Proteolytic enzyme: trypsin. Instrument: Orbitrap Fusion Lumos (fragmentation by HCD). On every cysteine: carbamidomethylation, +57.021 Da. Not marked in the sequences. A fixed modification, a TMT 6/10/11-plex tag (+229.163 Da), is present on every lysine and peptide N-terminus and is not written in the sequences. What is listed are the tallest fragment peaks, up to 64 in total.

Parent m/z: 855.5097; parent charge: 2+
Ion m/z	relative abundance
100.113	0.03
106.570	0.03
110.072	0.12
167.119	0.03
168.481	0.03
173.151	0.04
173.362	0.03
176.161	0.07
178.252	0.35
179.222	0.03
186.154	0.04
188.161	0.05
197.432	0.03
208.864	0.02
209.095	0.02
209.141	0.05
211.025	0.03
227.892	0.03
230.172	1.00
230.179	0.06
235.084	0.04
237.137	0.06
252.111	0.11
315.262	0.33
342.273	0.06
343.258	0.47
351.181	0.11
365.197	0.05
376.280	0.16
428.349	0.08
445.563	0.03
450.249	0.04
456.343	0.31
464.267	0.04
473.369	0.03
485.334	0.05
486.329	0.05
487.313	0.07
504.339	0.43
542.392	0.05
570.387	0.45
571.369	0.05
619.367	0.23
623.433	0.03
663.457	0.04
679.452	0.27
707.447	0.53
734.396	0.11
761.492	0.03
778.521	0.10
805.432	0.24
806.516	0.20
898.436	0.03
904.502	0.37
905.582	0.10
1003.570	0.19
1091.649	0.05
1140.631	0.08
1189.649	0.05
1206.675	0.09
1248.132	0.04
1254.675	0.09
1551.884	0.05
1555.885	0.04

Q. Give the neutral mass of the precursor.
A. (m/z − 1.00728) × 2 = 1709.005 Da.

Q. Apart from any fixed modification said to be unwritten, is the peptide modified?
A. No, nothing to report.

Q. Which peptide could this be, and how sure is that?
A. LINHVVADDQK (99%)

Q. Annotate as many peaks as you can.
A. {"110.072": "immonium H", "209.141": "int. HV-CO", "230.172": "intact tag", "237.137": "int. HV", "252.111": "int. NH", "315.262": "a1", "343.258": "b1", "351.181": "int. NHV", "365.197": "int. INH", "376.280": "y1", "428.349": "a2", "450.249": "int. NHVV", "456.343": "b2", "464.267": "int. INHV", "486.329": "y2-H2O", "487.313": "y2-NH3", "504.339": "y2", "542.392": "a3", "570.387": "b3", "619.367": "y3", "679.452": "a4", "707.447": "b4", "734.396": "y4", "778.521": "a5", "805.432": "y5", "806.516": "b5", "904.502": "y6", "905.582": "b6", "1003.570": "y7", "1091.649": "b8", "1140.631": "y8", "1189.649": "b9-NH3", "1206.675": "b9", "1254.675": "y9"}

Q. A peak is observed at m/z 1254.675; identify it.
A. mz=1254.675; ion=y9; description=the last 9 residues (NHVVADDQK), charge 1+

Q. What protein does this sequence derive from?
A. Hemerythrin-like metal-binding protein (Dhaf_2262, B8FST2), residues 117 to 127.